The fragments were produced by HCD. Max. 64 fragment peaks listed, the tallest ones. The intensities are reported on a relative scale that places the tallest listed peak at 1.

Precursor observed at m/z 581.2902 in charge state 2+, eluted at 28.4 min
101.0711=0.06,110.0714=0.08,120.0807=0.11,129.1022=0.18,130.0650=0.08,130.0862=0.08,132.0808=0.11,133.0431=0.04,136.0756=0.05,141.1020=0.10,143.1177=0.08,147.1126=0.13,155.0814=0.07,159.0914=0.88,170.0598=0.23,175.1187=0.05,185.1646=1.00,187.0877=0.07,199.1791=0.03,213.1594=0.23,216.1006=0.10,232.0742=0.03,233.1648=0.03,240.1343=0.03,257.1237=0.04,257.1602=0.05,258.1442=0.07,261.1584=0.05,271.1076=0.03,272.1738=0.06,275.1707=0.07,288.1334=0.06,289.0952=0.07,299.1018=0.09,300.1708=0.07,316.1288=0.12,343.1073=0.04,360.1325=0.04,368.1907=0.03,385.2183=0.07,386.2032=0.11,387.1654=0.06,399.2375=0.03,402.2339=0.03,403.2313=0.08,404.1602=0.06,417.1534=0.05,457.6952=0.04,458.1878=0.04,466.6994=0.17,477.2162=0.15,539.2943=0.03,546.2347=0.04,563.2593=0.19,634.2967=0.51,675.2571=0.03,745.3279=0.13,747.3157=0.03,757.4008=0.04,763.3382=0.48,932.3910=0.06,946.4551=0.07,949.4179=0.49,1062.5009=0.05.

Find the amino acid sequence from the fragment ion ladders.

Neutral mass 1160.566 Da (precursor m/z 581.2902, 2+).

Starting from water plus a proton (19.018), the y series reads from the C-terminus:
y1 147.1126: +128.0948 = K
y2 275.1707: +128.0581 = Q
y3 403.2313: +128.0606 = Q
y4 563.2593: +160.0280 = C(+57.02)
y5 634.2967: +71.0374 = A
y6 763.3382: +129.0415 = E
y7 949.4179: +186.0797 = W
y8 1062.5009: +113.0830 = L/I
Final y -> MH+: 99.07 = V

b series | from N-terminus | start H+ (1.007):
b2 213.1594: +212.1521 = a gap that fits L/I + V (order open)
b3 399.2375: +186.0781 = W

The peptide assignment is VLWEAC[+57.0215]QQK, for which the calculated mass is 1160.565 Da. The mass differences alone cannot distinguish L from I.

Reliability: almost certain, 99%
Annotated peaks: a2+ (185.1646), W immonium (159.0914), y5+ (634.2967), y7+ (949.4179), y6+ (763.3382), b2+ (213.1594), y4+ (563.2593), y1-H2O+ (129.1022), y7-NH3++ (466.6994), y6-H2O+ (745.3279), y1+ (147.1126), internal WE (316.1288), y3-NH3+ (386.2032), y3+ (403.2313), y1-NH3+ (130.0862), y2+ (275.1707), y2-NH3+ (258.1442), internal C[+57.0215]Q (289.0952), y3-H2O+ (385.2183), internal LW (300.1708), internal LW-CO (272.1738), internal WEA (387.1654), Q immonium (101.0711), y7-NH3+ (932.3910), internal WE-CO (288.1334), y8+ (1062.5009), y2-H2O+ (257.1602), internal C[+57.0215]QQ (417.1534), C(cam) immonium (133.0431), internal QQ (257.1237), y4-NH3+ (546.2347), internal AC[+57.0215]Q (360.1325), internal AC[+57.0215] (232.0742), b3+ (399.2375)